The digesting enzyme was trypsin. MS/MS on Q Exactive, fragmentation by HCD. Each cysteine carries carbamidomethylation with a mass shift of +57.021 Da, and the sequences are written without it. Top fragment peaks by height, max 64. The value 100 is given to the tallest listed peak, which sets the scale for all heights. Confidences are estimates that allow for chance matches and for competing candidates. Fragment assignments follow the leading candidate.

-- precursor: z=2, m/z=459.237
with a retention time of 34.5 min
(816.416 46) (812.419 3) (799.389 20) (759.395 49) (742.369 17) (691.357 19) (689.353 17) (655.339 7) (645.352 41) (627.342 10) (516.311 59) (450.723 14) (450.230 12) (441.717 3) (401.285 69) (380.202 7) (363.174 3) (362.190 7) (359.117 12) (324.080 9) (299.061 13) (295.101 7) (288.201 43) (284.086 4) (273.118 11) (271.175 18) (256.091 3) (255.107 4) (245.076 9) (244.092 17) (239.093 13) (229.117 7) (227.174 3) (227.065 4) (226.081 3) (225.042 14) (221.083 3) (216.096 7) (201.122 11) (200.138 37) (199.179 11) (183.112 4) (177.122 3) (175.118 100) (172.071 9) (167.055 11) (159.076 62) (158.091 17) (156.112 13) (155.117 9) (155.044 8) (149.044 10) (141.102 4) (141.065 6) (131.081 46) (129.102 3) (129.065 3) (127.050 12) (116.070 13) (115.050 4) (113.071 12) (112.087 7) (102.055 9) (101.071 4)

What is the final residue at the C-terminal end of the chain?
R, that is, arginine.

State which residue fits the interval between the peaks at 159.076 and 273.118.
The gap is 114.042, which matches asparagine (N), residue mass 114.043.

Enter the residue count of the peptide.
The peptide is 8 residues long.

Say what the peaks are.
y1 +R at 175.118, y2 +I at 288.201, y3 +L at 401.285, y4 +D at 516.311, y5 +E at 645.352, y6 +N at 759.395, y6++ at 380.202, y7 +G at 816.416, b2 +TG at 159.076, b3 +N at 273.118, y1-NH3 at 158.091, y2-NH3 at 271.175, y5-H2O at 627.342, y6-NH3 at 742.369, y7-NH3 at 799.389, b2-H2O at 141.065, b3-H2O at 255.107, b3-NH3 at 256.091, a2 at 131.081, prec-H2O++ at 450.230, prec-NH3++ at 450.723, internal GN at 172.071, internal LI-CO at 199.179, internal DL-CO at 201.122, internal NE-CO at 216.096, internal NE-H2O at 226.081, internal ED-H2O at 227.065, internal LI at 227.174, internal DL at 229.117, internal NE at 244.092, internal ED at 245.076, internal NED at 359.117, imm E at 102.055, imm R-NH3 at 112.087

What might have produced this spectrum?
TGNEDLIR
Confidence: near certain, 99%

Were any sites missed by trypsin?
No missed cleavages.

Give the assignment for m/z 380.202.
mz=380.202; ion=y6++; description=the last 6 residues (NEDLIR), charge 2+